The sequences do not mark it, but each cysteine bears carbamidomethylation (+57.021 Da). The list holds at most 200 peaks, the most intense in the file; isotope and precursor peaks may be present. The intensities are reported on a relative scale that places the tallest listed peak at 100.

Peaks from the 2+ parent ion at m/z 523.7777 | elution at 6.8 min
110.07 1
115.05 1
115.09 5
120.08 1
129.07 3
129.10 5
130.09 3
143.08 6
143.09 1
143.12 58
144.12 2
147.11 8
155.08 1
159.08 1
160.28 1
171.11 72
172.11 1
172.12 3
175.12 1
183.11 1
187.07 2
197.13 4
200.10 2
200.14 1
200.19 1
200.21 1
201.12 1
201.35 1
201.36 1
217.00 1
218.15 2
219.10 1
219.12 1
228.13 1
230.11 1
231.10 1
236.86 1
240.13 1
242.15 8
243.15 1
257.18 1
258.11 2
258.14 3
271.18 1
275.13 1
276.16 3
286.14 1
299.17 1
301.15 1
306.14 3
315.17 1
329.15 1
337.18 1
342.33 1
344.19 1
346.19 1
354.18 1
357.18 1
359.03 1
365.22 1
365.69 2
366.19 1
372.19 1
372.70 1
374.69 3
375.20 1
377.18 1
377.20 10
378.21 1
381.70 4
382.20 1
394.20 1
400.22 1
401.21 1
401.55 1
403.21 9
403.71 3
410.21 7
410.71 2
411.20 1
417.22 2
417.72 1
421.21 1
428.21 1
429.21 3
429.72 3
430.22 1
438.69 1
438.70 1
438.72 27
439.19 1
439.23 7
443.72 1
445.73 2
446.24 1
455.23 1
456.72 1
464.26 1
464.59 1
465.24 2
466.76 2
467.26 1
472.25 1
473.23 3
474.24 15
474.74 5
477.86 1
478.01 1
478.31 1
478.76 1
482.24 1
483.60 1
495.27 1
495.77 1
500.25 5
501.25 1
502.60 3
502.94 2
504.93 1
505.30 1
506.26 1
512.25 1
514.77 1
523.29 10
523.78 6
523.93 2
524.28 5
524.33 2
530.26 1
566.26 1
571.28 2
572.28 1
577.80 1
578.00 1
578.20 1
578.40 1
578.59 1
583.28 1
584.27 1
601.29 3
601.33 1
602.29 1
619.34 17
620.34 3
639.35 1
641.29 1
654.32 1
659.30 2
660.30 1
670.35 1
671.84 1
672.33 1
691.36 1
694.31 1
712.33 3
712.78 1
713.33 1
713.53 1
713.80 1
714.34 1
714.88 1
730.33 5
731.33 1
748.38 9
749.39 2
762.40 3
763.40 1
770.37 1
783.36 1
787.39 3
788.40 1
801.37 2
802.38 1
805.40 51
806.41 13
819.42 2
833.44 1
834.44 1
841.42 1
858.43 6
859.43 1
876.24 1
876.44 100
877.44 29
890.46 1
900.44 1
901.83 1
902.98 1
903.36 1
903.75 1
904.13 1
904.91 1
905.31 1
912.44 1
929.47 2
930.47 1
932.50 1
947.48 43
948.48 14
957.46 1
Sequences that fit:
#1 VAAGEK(gg)TEK | high, 99%
Calculated mass: 1045.5404 Da
Mass error: +0.4 ppm
Share of listed intensity explained: 82%
Protein match: 60S ribosomal protein L8 (A0A0F7SPL4)
Protein positions: 118-126
Organism: Phaffia rhodozyma
Precursor neutral mass: 1045.541 Da
Stretches of unproven order: none
Fragment annotation: 115.09 is internal AA-CO, 129.07 is internal AG, 129.10 is y1-H2O, 130.09 is y1-NH3, 143.08 is internal AA, 143.12 is a2, 144.12 is a2 isotope, 147.11 is y1, 159.08 is internal GE-CO, 171.11 is b2, 172.12 is b2 isotope, 187.07 is internal GE, 200.10 is internal AAG, 231.10 is internal TE, 242.15 is b3, 243.15 is b3 isotope, 258.11 is internal AGE, 258.14 is y2-H2O, 271.18 is a4, 276.16 is y2, 299.17 is b4, 329.15 is internal AAGE, 344.19 is internal K(gg)T, 354.18 is internal EK(gg)-H2O, 365.69 is y5-H2O++, 366.19 is y5-H2O++ isotope, 372.19 is internal EK(gg), 374.69 is y5++, 375.20 is y5++ isotope, 377.20 is y3, 378.21 is y3 isotope, 394.20 is y6-H2O++, 400.22 is a5, 403.21 is y6++, 403.71 is y6++ isotope, 411.20 is internal GEK(gg)-H2O, 428.21 is b5, 429.21 is internal GEK(gg), 429.72 is y7-H2O++, 430.22 is y7-H2O++ isotope, 438.72 is y7++, 439.23 is y7++ isotope, 455.23 is internal EK(gg)T-H2O, 465.24 is y8-H2O++, 473.23 is internal EK(gg)T, 474.24 is y8++, 474.74 is y8++ isotope, 500.25 is internal AGEK(gg), 501.25 is internal AGEK(gg) isotope, 514.77 is p-H2O++, 523.78 is p++, 524.28 is p++ isotope, 530.26 is internal GEK(gg)T, 601.33 is y4-H2O, 619.34 is y4, 620.34 is y4 isotope, 670.35 is b6, 748.38 is y5, 749.39 is y5 isotope, 787.39 is y6-H2O, 788.40 is y6-H2O isotope, 805.40 is y6, 806.41 is y6 isotope, 858.43 is y7-H2O, 859.43 is y7-H2O isotope, 876.44 is y7, 877.44 is y7 isotope, 900.44 is b8, 929.47 is y8-H2O, 930.47 is y8-H2O isotope, 947.48 is y8, 948.48 is y8 isotope

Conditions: Material from Phaffia rhodozyma was analysed. The sample: strain: CBS 6938; genotype: wild type; material: cells; time: 12 h culture; extract: K-ε-GG ubiquitin remnant peptide enrichment. Cleaved with trypsin. Fragment spectra were generated by HCD and measured on Q Exactive HF-X.